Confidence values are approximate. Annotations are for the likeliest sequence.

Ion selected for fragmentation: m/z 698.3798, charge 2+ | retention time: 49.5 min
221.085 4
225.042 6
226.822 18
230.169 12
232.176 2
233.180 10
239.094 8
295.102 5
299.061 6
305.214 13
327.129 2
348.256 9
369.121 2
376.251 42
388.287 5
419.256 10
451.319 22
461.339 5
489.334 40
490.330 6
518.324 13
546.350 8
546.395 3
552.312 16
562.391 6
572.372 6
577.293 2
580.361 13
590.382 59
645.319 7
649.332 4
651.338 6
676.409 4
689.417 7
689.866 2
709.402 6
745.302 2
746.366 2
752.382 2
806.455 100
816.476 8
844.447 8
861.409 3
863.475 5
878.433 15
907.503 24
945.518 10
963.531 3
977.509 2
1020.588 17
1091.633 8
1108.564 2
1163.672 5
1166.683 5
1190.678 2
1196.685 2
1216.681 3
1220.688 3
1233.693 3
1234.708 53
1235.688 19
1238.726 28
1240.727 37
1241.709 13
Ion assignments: 552.312 y4; 878.433 y8; 977.509 y9; 419.256 b1; 518.324 b2; 844.447 b6; 1108.564 b8; 649.332 y5-H2O; 861.409 y8-NH3; 490.330 a2; 689.866 prec-NH3²⁺; 305.214 tag ion
Proposed peptide: (tmtpro)-NVPGGDYTIR
Estimated probability: 90%
PTMs: a TMTpro tag on the N-terminus
Calculated monoisotopic mass: 1394.7479 Da
Mass error: -2.0 ppm
Intensity explained: 12%
Cleavages seen: 4 of 9
Source protein: NADH-quinone oxidoreductase subunit C/D (nuoC, Q6MIR5)
Location: 447-456

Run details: organism=Bdellovibrio bacteriovorus HD100. The sample: strain: HD100 and K-12 MG1655; material: cell pellet; genotype: wild type; medium: Ca/HEPES buffer. The enzyme used for digestion was trypsin. Instrument for these spectra: Orbitrap Fusion Lumos.